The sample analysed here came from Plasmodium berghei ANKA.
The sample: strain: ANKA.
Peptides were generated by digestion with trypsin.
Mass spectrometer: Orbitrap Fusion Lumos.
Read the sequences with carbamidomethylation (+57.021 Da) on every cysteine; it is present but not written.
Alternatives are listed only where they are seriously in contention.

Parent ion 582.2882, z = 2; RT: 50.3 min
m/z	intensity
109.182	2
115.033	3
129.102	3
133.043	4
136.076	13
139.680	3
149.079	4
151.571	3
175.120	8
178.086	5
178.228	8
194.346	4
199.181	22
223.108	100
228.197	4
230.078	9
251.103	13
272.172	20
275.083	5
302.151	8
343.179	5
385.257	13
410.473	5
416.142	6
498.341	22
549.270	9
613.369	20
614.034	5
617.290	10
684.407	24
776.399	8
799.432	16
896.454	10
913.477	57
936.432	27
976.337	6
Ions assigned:
- y1 +R, 175.120
- y2 +P, 272.172
- y3 +L, 385.257
- y4 +L, 498.341
- y5 +D, 613.369
- y6 +A, 684.407
- y7 +D, 799.432
- y8 +N, 913.477
- b2 +SY, 251.103
- y8-NH3, 896.454
- a2, 223.108
- ND internal, 230.078
- NDAD internal, 416.142
- Imm-Y, 136.076
Hits:
1. SYNDADLLPR | high, 99%
Formula: C50H78N14O18
Mass error: -0.0 ppm
Share of listed intensity explained: 69%
Organism: Plasmodium berghei
Order not fixed by the main ion series: S1-Y2